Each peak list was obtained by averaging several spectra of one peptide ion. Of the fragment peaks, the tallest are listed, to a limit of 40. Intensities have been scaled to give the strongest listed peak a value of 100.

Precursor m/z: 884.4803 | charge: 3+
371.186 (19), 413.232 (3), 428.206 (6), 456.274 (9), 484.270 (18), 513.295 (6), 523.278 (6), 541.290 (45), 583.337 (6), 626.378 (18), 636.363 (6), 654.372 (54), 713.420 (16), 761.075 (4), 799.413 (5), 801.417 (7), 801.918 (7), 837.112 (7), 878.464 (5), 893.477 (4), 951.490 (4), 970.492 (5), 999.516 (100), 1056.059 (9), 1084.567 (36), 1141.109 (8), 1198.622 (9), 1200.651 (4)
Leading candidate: AALDLGIPDAIHQHGGSATIPQIVTR
Estimated probability: 0.90
Modifications: none; Molecular formula: C116H191N35O36; Monoisotopic mass: 2650.4191 Da; Explained intensity: 93%; Residues whose order the peaks leave open: P8-D9, A10-I11, H12-I20, P21-R26
Fragment annotation:
371.186 19 b4
413.232 3 int. ALDL
428.206 6 unknown
456.274 9 a5
484.270 18 b5
513.295 6 a6
523.278 6 b6-18
541.290 45 b6
583.337 6 unknown
626.378 18 a7
636.363 6 b7-18
654.372 54 b7
713.420 16 y6
761.075 4 unknown
799.413 5 y23^3
801.417 7 y15^2
801.918 7 y15^2 M+1
837.112 7 y24^3
878.464 5 p-18^3
893.477 4 y17^2
951.490 4 unknown
970.492 5 unknown
999.516 100 y19^2
1056.059 9 y20^2
1084.567 36 y21^2
1141.109 8 y22^2
1198.622 9 y23^2
1200.651 4 unknown

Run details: Source species: Zea mays. These are CID spectra.